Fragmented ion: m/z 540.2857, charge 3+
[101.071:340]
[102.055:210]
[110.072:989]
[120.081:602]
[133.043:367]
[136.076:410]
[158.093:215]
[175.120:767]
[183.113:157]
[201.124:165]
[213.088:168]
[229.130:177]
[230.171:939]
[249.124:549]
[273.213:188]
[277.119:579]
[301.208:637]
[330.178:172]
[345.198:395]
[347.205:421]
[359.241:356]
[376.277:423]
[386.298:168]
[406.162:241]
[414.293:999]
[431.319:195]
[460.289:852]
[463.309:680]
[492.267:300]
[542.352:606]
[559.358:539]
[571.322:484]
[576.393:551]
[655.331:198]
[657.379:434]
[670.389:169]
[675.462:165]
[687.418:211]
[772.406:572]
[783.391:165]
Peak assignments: y1+ = 175.120, y3+ = 347.205, y4+ = 460.289, y5+ = 559.358, y6+ = 687.418, b1+ = 301.208, b2+ = 414.293, b3+ = 542.352, b4+ = 657.379, b5+ = 772.406, y1-NH3+ = 158.093, y2-NH3+ = 229.130, y3-NH3+ = 330.178, y6-NH3+ = 670.389, a1+ = 273.213, a2+ = 386.298, imm Q = 101.071, imm C(cam) = 133.043, tag ion = 230.171
ID: [TMT6plex]-AIQDDC[Carbamidomethyl]QVITAR
Estimated probability: 99%
Modifications: a TMT 6/10/11-plex tag on the N-terminus and carbamidomethylation on C6
Molecular formula: C64[13C]4H116N19[15N]O23S
Intensity explained: 52%
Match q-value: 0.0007

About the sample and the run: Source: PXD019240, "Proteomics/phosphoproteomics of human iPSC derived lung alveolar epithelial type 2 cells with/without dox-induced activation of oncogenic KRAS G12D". The biological material was derived from Homo sapiens. The sample: strain: iPSC line with NKX2-1 GFP and SFTPC tdTomato reporters; material: iPSC-derived alveolar epithelial type 2 cells; genotype: doxycycline-inducible KRAS G12D in AAVS1; extract: whole proteome; tmt mix: doxycycline vs vehicle. The protease here was trypsin. The peptides were measured on Q Exactive HF-X. Note that fragments of known charge are reported as if singly charged.